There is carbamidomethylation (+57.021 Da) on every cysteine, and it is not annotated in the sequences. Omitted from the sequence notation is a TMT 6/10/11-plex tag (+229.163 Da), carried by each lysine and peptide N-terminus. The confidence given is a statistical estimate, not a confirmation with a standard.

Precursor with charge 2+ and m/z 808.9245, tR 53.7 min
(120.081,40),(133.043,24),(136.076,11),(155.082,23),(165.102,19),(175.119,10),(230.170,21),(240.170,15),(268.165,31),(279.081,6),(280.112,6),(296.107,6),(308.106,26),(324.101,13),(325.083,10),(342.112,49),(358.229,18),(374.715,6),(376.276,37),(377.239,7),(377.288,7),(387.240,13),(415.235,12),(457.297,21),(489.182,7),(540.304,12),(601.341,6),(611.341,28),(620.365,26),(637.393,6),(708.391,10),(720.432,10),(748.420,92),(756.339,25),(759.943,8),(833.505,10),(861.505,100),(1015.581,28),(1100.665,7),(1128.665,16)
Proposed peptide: QVYQLPGLFCY, probability 0.99
Theoretical neutral mass: 1615.8271 Da
Mass error: +4.5 ppm
Explained intensity: 74%
Precursor neutral mass: 1615.834 Da
Peptide ends: one end was not made by the enzyme
Matched peaks: 342.112 y2, 489.182 y3, 756.339 y6, 358.229 b1, 457.297 b2, 620.365 b3, 748.420 b4, 861.505 b5, 1015.581 b7, 1128.665 b8, 324.101 y2-H2O, 833.505 a5, 1100.665 a8, 155.082 internal-PG, 268.165 internal-LPG, 280.112 internal-FC-CO, 308.106 internal-FC, 415.235 internal-PGLF, 120.081 imm(F), 133.043 imm(C(cam)), 136.076 imm(Y), 230.170 whole tag

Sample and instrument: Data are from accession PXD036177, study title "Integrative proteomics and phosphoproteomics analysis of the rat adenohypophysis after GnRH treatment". Biological source: Rattus norvegicus. Conditions of this sample: material: adenohypophysis; multiplexed conditions: negative control and GnRH (gonadorelin) treated. Protein cleavage by trypsin. For these measurements the instrument was Q Exactive HF and fragmentation was done by HCD.